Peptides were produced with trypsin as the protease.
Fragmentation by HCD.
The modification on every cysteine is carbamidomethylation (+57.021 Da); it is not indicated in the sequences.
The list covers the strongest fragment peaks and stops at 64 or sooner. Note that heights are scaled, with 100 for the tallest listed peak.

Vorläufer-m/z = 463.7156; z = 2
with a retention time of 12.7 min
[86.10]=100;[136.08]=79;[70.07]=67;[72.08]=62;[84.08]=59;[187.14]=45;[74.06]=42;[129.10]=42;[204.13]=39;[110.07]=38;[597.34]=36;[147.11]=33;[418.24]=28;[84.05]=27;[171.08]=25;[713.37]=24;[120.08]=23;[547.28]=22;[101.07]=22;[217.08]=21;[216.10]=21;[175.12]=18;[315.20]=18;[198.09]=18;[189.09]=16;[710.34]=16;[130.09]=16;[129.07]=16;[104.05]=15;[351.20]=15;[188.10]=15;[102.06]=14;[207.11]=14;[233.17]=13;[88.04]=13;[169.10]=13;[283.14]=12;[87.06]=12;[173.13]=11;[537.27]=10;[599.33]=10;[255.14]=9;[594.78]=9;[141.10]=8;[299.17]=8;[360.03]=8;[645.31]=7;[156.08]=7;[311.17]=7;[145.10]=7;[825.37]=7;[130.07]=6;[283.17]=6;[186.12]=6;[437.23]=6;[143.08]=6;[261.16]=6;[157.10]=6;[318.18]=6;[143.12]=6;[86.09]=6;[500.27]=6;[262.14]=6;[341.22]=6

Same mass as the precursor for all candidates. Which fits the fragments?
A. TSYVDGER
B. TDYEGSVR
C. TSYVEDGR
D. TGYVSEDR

B. b and y ions matched to peaks: 3 for A, 6 for B, 3 for C and 2 for D.

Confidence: 0.98
Ions assigned:
mz,ion
72.08,imm V
74.06,a1
84.05,imm E-H2O
88.04,imm D
102.06,imm E
136.08,imm Y
175.12,y1
189.09,a2
217.08,b2
418.24,y4
547.28,y5
710.34,y6
825.37,y7